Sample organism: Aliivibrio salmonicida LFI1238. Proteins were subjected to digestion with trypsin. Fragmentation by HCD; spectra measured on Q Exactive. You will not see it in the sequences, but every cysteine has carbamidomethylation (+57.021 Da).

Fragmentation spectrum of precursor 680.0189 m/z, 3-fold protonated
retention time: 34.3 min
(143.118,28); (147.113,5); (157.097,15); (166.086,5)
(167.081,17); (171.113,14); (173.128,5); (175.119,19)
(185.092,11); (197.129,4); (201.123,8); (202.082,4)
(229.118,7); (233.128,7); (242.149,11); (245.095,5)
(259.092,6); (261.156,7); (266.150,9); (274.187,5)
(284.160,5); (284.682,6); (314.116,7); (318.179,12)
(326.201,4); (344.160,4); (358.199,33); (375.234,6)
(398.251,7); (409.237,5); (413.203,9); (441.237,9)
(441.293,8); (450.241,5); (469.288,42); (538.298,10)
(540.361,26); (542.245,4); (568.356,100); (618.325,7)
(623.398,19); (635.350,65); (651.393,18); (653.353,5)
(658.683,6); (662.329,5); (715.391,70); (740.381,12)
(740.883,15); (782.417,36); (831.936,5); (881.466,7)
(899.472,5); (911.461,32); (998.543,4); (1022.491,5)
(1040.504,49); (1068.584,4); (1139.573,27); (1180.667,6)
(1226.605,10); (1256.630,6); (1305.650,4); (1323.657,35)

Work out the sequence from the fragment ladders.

The precursor's neutral mass is 2037.035 Da, given m/z 680.0189 and charge 3+.

Start at 19.018 (water plus a proton) and follow the y series from the C-terminus:
y1 175.119: +156.101 = R
y2 274.187: +99.068 = V
y3 375.234: +101.047 = T
y4 538.298: +163.064 = Y
y5 635.350: +97.052 = P
y6 782.417: +147.067 = F
y7 911.461: +129.044 = E
y8 1040.504: +129.043 = E
y9 1139.573: +99.069 = V
y10 1226.605: +87.032 = S
y11 1323.657: +97.052 = P
Intact peptide (MH+) less the final y ion: 714.39 = an unassigned stretch

b ladder, read from the N-terminal end, beginning with a proton (1.007):
b ion 398.251: +397.244 = an unassigned stretch
b ion 469.288: +71.037 = A
b ion 568.356: +99.068 = V
b ion 715.391: +147.035 = M(+15.99)
b ion 899.472: +184.081 = a gap, perhaps P + S
b ion 998.543: +99.071 = V
b ion 1256.630: +258.087 = a gap consistent with E + E

Combined: (397.244 Da)AVM[Oxidation]PSVEEFPYTVR. These steps give only the mass of each gap.

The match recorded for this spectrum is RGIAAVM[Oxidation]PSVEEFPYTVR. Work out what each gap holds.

- RGIA: calculated 397.244, observed 397.244
Its calculated mass is 2037.035 Da, and the precursor gives 2037.035.

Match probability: 99%
What each peak is:
mz,ion
143.118,GI-CO internal
157.097,PS-CO internal
167.081,PS-H2O internal
171.113,GI internal
173.128,TV-CO internal
175.119,y1
185.092,PS internal
201.123,TV internal
229.118,VE internal
242.149,GIA internal
245.095,M[Oxidation]P internal
259.092,EE internal
266.150,PSV-H2O internal
274.187,y2
284.160,PSV internal
284.682,b6++
318.179,y5++
358.199,b7++
375.234,y3
398.251,b4
413.203,PSVE internal
441.237,b9-H2O++
441.293,a5
450.241,b9++
469.288,b5
538.298,y4
540.361,a6
542.245,PSVEE internal
568.356,b6
618.325,y5-NH3
635.350,y5
651.393,b7-CH4SO
658.683,precursor-CH4SO+++
662.329,y11++
715.391,b7
782.417,y6
881.466,b9-H2O
899.472,b9
911.461,y7
998.543,b10
1022.491,y8-H2O
1040.504,y8
1139.573,y9
1226.605,y10
1256.630,b12
1305.650,y11-H2O
1323.657,y11